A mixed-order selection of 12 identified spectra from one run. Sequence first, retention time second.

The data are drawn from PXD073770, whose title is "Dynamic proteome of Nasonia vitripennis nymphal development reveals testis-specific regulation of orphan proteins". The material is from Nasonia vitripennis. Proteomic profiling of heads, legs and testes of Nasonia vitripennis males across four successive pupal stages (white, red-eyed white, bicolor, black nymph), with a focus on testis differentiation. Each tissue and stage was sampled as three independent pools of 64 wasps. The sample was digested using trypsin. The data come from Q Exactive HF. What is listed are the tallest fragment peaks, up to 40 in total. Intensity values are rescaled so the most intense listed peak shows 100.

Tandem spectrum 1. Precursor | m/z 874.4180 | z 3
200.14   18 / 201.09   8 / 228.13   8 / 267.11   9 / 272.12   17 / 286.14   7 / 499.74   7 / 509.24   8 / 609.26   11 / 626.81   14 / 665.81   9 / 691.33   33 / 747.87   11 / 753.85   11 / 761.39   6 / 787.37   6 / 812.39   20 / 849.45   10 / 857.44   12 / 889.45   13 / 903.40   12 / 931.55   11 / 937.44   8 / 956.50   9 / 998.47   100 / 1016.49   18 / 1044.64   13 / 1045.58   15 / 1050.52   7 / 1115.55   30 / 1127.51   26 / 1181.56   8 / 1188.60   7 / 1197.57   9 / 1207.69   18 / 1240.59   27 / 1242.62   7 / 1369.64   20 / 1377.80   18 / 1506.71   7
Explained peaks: {"787.37": "y6", "998.47": "y8", "499.74": "y8^2", "1127.51": "y9", "1240.59": "y10", "1369.64": "y11", "1506.71": "y12", "753.85": "y12^2", "1197.57": "y19^2", "228.13": "b2", "609.26": "b5", "903.40": "b7", "1016.49": "b8", "1115.55": "b9", "626.81": "b10^2", "691.33": "b11^2", "747.87": "b12^2", "812.39": "b13^2", "200.14": "a2", "267.11": "internal-HE", "509.24": "internal-HELE"}
Match: NIDHEFFLVHELEPNTSYNFR (confidence 99%)
Recorded at 77.4 min

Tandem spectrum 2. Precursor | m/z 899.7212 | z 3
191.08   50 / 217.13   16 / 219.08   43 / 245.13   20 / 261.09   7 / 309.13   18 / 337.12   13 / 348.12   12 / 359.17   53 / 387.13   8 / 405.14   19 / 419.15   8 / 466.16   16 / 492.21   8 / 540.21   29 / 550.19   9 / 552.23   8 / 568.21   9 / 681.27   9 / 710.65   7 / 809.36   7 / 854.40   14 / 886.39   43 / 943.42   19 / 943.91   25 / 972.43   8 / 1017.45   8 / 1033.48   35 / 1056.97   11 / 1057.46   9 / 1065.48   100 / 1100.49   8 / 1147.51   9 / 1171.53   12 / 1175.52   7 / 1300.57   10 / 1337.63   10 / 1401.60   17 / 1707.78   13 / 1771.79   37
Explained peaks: {"552.23": "y4", "681.27": "y5", "809.36": "y6", "972.43": "y7", "1100.49": "y8", "1171.53": "y9", "1300.57": "y10", "1401.60": "y11", "1771.79": "y14", "886.39": "y14^2", "943.42": "y15^2", "1065.48": "y17^2", "1175.52": "y19^2", "219.08": "b2", "348.12": "b3", "405.14": "b4", "568.21": "b5", "1337.63": "y11-CH4SO", "1707.78": "y14-CH4SO", "854.40": "y14-CH4SO^2", "1033.48": "y17-CH4SO^2", "1056.97": "y17-NH3^2", "387.13": "b4-H2O", "550.19": "b5-H2O", "191.08": "a2", "540.21": "a5", "217.13": "internal-PF-CO", "245.13": "internal-PF", "261.09": "internal-ME", "359.17": "internal-PFN", "492.21": "internal-EAQY", "943.91": "y15^2 13C"}
Match: SMEGYPFNPC[Carbamidomethyl]LTEAQYKEM[Oxidation]EEK (confidence 99%)
Recorded at 59.8 min

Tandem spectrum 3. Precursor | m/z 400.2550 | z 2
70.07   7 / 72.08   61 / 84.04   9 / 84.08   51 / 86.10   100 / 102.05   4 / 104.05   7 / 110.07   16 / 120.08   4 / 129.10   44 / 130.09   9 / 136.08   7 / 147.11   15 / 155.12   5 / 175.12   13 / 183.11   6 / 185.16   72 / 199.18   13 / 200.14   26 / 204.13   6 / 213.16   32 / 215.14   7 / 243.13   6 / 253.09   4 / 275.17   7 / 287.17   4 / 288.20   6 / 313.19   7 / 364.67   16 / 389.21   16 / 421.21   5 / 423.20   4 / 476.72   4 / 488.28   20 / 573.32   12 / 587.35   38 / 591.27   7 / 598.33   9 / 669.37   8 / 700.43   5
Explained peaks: {"147.11": "y1", "204.13": "y2", "275.17": "y3", "389.21": "y4", "488.28": "y5", "587.35": "y6", "700.43": "y7", "213.16": "b2", "129.10": "y1-H2O", "130.09": "y1-NH3", "185.16": "a2", "313.19": "internal-VVN", "72.08": "immonium V", "84.08": "immonium K-NH3", "86.10": "immonium L/I"}
Match: VLVVNAGK (confidence 99%)
Recorded at 26.1 min

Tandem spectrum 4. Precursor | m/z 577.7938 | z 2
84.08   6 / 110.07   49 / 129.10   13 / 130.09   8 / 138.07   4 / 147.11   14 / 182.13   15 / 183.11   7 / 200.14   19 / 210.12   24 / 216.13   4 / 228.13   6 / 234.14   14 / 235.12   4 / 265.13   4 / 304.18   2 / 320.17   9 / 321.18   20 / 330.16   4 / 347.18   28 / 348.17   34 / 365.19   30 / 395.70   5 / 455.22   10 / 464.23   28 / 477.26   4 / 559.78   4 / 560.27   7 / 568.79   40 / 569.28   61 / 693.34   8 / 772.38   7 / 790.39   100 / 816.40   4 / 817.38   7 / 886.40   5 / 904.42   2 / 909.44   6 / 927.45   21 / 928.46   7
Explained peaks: {"147.11": "y1", "234.14": "y2", "321.18": "y3", "477.26": "y5", "693.34": "y7", "790.39": "y8", "395.70": "y8^2", "927.45": "y9", "464.23": "y9^2", "228.13": "b2", "365.19": "b3", "129.10": "y1-H2O", "130.09": "y1-NH3", "216.13": "y2-H2O", "772.38": "y8-H2O", "909.44": "y9-H2O", "455.22": "y9-H2O^2", "210.12": "b2-H2O", "347.18": "b3-H2O", "348.17": "b3-NH3", "816.40": "b8-H2O", "817.38": "b8-NH3", "904.42": "b9-NH3", "200.14": "a2", "568.79": "precursor-H2O^2", "569.28": "precursor-NH3^2", "235.12": "internal-HP", "84.08": "immonium K-NH3", "110.07": "immonium H"}
Match: QVHPDTGVSSK (confidence 99%)
Recorded at 10.6 min

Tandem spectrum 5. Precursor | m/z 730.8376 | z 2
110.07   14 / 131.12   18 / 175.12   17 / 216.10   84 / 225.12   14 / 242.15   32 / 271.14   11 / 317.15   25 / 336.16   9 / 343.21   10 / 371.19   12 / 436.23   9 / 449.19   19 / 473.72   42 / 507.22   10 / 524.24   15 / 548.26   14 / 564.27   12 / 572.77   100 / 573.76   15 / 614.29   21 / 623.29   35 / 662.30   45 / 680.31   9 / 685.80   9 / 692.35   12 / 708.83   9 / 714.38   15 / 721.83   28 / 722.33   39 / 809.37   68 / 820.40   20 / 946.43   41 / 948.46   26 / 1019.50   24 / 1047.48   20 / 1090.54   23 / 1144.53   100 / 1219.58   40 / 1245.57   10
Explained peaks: {"175.12": "y1", "449.19": "y3", "548.26": "y4", "662.30": "y5", "809.37": "y6", "946.43": "y7", "473.72": "y7^2", "1047.48": "y8", "524.24": "y8^2", "1144.53": "y9", "572.77": "y9^2", "1245.57": "y10", "623.29": "y10^2", "680.31": "y11^2", "216.10": "b2", "317.15": "b3", "614.29": "y10-H2O^2", "721.83": "precursor-H2O^2", "722.33": "precursor-NH3^2", "336.16": "internal-PTH", "110.07": "immonium H"}
Match: TNTPTHFNVNC[Carbamidomethyl]R (confidence 99%)
Recorded at 24.6 min

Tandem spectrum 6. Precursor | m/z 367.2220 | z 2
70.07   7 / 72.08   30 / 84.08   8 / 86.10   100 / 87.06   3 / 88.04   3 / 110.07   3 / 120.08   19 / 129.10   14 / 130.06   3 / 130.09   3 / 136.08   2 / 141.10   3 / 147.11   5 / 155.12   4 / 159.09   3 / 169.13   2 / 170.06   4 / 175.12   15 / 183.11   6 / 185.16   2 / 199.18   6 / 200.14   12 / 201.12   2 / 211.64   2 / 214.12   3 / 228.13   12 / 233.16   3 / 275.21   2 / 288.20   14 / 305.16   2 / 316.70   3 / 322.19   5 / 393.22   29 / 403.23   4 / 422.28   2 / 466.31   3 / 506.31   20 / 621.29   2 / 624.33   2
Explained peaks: {"175.12": "y1", "322.19": "y2", "393.22": "y3", "506.31": "y4", "228.13": "b3", "305.16": "y2-NH3", "87.06": "a2", "200.14": "a3", "86.10": "immonium L/I", "120.08": "immonium F"}
Match: GGLIAFR (confidence 98%)
Recorded at 50.5 min

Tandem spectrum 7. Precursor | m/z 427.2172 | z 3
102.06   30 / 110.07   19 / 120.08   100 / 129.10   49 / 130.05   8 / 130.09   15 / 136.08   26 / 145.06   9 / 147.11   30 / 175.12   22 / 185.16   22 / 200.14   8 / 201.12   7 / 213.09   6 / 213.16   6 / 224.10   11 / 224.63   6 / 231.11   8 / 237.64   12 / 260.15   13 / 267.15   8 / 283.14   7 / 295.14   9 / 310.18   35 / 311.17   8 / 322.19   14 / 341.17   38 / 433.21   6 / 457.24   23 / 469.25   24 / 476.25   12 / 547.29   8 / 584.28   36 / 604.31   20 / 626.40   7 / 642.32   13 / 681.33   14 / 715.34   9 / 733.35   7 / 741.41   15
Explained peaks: {"147.11": "y1", "310.18": "y2", "457.24": "y3", "604.31": "y4", "733.35": "y5", "200.14": "b2", "476.25": "b4", "547.29": "b5", "129.10": "y1-H2O", "130.09": "y1-NH3", "715.34": "y5-H2O", "311.17": "b3-H2O", "267.15": "internal-FF-CO", "295.14": "internal-FF", "102.06": "immonium E", "120.08": "immonium F", "136.08": "immonium Y"}
Match: AKEFAEFFYK (confidence 99%)
Recorded at 56.7 min

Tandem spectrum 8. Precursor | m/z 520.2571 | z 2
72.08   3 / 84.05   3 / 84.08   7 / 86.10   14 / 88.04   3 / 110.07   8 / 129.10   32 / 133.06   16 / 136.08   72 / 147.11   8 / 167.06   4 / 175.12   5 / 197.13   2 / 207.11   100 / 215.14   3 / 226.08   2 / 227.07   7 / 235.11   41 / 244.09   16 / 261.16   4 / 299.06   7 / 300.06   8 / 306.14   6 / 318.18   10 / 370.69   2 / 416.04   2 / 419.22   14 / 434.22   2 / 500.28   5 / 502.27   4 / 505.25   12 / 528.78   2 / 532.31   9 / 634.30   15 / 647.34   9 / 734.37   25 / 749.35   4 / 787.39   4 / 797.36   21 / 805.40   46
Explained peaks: {"147.11": "y1", "261.16": "y2", "318.18": "y3", "419.22": "y4", "532.31": "y5", "647.34": "y6", "734.37": "y7", "805.40": "y8", "235.11": "b2", "306.14": "b3", "129.10": "y1-H2O", "787.39": "y8-H2O", "207.11": "a2", "197.13": "internal-IT-H2O", "215.14": "internal-IT", "84.08": "immonium K-NH3", "86.10": "immonium L/I", "88.04": "immonium D", "136.08": "immonium Y"}
Match: AYASDITGNK (confidence 99%)
Recorded at 23.7 min

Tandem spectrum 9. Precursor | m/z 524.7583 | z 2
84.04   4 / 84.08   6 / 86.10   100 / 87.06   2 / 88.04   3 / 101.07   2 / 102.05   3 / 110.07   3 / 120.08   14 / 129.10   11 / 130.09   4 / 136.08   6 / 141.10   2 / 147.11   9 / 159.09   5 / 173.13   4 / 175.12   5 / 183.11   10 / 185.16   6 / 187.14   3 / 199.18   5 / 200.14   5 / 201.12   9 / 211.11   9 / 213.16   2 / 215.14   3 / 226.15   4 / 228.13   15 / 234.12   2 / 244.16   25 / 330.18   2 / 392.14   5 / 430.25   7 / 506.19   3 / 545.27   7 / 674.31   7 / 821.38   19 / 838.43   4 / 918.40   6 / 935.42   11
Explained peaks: {"147.11": "y1", "244.16": "y2", "430.25": "y3", "545.27": "y4", "674.31": "y5", "821.38": "y6", "935.42": "y7", "228.13": "b2", "129.10": "y1-H2O", "130.09": "y1-NH3", "226.15": "y2-H2O", "918.40": "y7-NH3", "211.11": "b2-NH3", "200.14": "a2", "392.14": "internal-FED", "506.19": "internal-NFED", "84.04": "immonium E-H2O", "84.08": "immonium K-NH3", "86.10": "immonium L/I", "87.06": "immonium N", "88.04": "immonium D", "102.05": "immonium E", "120.08": "immonium F", "159.09": "immonium W"}
Match: INFEDWPK (confidence 99%)
Recorded at 63.9 min

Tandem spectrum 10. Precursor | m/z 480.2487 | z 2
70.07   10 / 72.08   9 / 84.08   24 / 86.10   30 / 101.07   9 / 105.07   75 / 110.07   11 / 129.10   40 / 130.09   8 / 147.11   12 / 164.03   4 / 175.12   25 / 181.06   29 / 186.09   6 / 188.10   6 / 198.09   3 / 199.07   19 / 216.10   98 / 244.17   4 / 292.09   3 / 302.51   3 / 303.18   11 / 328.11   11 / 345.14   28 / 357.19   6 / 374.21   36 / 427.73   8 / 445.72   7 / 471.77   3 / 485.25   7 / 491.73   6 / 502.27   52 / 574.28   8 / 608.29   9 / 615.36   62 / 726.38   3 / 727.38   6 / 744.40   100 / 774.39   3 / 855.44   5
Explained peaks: {"175.12": "y1", "303.18": "y2", "374.21": "y3", "502.27": "y4", "615.36": "y5", "744.40": "y6", "216.10": "b2", "345.14": "b3", "357.19": "y3-NH3", "485.25": "y4-NH3", "726.38": "y6-H2O", "427.73": "y7-H2O^2", "198.09": "b2-H2O", "199.07": "b2-NH3", "328.11": "b3-NH3", "188.10": "a2", "86.10": "immonium L/I", "101.07": "immonium Q"}
Match: SQELQAQR (confidence 99%)
Recorded at 13.0 min

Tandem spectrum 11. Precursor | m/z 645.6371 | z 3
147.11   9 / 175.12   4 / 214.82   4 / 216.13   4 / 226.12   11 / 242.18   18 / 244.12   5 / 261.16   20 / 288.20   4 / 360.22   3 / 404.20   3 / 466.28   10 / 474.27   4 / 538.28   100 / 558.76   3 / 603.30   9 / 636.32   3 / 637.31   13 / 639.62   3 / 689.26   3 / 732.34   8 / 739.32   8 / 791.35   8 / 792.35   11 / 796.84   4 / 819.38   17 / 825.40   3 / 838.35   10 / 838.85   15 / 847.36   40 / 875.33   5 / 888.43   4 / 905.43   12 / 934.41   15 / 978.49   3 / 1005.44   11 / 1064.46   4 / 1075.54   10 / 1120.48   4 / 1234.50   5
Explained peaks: {"147.11": "y1", "261.16": "y2", "360.22": "y3", "474.27": "y4", "603.30": "y5", "732.34": "y6", "819.38": "y7", "934.41": "y8", "1005.44": "y9", "1120.48": "y10", "1234.50": "y11", "739.32": "y13^2", "796.84": "y14^2", "847.36": "y15^2", "242.18": "b2", "558.76": "b10^2", "244.12": "y2-NH3", "838.35": "y15-H2O^2", "838.85": "y15-NH3^2", "639.62": "precursor-H2O^3"}
Match: LKTDDKNDADSEENVNK (confidence 99%)
Recorded at 11.4 min

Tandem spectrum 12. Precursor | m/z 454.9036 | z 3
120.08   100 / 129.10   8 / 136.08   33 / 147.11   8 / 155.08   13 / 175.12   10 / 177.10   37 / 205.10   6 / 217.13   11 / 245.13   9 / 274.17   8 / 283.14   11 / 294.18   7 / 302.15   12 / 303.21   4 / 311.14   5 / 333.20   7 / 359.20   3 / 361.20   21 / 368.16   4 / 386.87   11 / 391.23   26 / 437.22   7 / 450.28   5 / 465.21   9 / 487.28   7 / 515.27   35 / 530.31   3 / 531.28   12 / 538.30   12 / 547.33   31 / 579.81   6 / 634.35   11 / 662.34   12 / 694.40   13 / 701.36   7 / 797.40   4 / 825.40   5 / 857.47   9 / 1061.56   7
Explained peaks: {"147.11": "y1", "294.18": "y2", "391.23": "y3", "538.30": "y4", "701.36": "y5", "361.20": "b3", "515.27": "b5", "662.34": "b6", "825.40": "b7", "129.10": "y1-H2O", "333.20": "a3", "487.28": "a5", "634.35": "a6", "797.40": "a7", "155.08": "internal-PG", "177.10": "internal-GF-CO", "205.10": "internal-GF", "217.13": "internal-FP-CO", "245.13": "internal-FP", "283.14": "internal-FY-CO", "302.15": "internal-GFP", "311.14": "internal-FY", "368.16": "internal-GFY", "465.21": "internal-PGFY", "120.08": "immonium F", "136.08": "immonium Y"}
Match: RGFPGFYFPFK (confidence 99%)
Recorded at 78.9 min